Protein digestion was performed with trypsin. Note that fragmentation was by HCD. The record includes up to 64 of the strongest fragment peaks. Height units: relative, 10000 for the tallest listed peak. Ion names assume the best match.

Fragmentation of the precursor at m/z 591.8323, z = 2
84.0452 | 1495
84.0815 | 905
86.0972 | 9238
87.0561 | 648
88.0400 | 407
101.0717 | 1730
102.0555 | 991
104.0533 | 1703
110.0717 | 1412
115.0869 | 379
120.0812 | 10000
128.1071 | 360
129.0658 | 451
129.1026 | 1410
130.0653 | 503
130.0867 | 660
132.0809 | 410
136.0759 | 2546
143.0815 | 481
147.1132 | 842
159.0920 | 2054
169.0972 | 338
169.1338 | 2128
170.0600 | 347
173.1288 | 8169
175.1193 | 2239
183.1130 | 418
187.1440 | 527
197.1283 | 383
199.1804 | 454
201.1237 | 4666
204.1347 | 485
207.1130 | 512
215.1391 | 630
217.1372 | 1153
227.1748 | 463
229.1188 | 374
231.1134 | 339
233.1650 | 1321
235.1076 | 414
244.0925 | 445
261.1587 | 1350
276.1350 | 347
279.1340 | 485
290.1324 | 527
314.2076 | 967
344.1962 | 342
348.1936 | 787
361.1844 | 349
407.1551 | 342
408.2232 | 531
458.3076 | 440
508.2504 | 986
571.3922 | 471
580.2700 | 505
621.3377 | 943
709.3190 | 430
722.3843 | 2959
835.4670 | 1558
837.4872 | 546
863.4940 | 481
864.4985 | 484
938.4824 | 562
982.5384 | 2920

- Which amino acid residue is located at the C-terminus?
  R (arginine).

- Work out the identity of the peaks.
  120.0812 imm. F, 86.0972 imm. L/I, 173.1288 a2+, 201.1237 b2+, 722.3843 y6+, 982.5384 y8+, 175.1193 y1+, 835.4670 y7+, 84.0452 imm. E-H2O, 261.1587 int FL, 233.1650 int FL-CO, 102.0555 imm. E, 508.2504 y4+, 621.3377 y5+, 348.1936 b3+, 215.1391 int LT, 187.1440 int LT-CO, 183.1130 b2-H2O+, 197.1283 int LT-H2O, 361.1844 y3+

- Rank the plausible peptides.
  TVFLTLFGER 99%

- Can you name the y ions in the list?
  y1, y3, y4, y5, y6, y7 and y8.